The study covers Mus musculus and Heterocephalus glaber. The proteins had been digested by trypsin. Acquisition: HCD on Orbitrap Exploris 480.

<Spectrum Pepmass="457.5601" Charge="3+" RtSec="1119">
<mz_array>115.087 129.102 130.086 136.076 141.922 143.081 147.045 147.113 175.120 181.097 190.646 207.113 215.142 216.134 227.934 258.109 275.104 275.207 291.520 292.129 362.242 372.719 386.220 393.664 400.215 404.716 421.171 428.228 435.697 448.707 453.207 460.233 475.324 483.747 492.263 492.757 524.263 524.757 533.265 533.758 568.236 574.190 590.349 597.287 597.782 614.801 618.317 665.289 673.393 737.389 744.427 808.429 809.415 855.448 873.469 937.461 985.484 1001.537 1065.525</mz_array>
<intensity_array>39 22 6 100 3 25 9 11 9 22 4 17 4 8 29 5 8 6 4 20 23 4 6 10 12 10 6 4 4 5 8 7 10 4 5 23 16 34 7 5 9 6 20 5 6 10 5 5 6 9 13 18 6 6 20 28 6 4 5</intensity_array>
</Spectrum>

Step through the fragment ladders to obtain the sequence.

For precursor m/z 457.5601 and charge 3+: neutral mass 1369.658 Da.

Take water plus a proton (19.018) as the start and read the y series from the C-terminus:
y1 147.113: +128.095 = K
y2 275.207: +128.094 = K
y3 362.242: +87.035 = S
y4 475.324: +113.082 = L/I
y5 590.349: +115.025 = D
y6 737.389: +147.040 = M(+15.99)
y7 808.429: +71.040 = A
y8 937.461: +129.032 = E
y9 1065.525: +128.064 = Q
MH+ minus the last y ion: 305.14 = a gap (residues unknown)

These singly charged ions give only part of the sequence: <305.14>QEAM(+15.99)DLSKK. Each L may be isoleucine.

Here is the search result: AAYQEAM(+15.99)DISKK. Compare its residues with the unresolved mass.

305.14 = AAY (calculated 305.138)
Total: 1369.655 Da calculated, 1369.658 Da from the precursor.

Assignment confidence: near certain, 99%
Peak assignments: [(147.113, "y1+"), (275.207, "y2+"), (362.242, "y3+"), (475.324, "y4+"), (590.349, "y5+"), (737.389, "y6+"), (808.429, "y7+"), (404.716, "y7++"), (937.461, "y8+"), (1065.525, "y9+"), (533.265, "y9++"), (614.801, "y10++"), (143.081, "b2+"), (129.102, "y1-H2O+"), (130.086, "y1-NH3+"), (673.393, "y6-CH4SO+"), (744.427, "y7-CH4SO+"), (372.719, "y7-CH4SO++"), (873.469, "y8-CH4SO+"), (460.233, "y8-H2O++"), (524.263, "y9-H2O++"), (524.757, "y9-NH3++"), (115.087, "a2+"), (216.134, "int(SK)"), (258.109, "int(QE)"), (292.129, "int(YQ)"), (421.171, "int(YQE)"), (136.076, "imm(Y)")]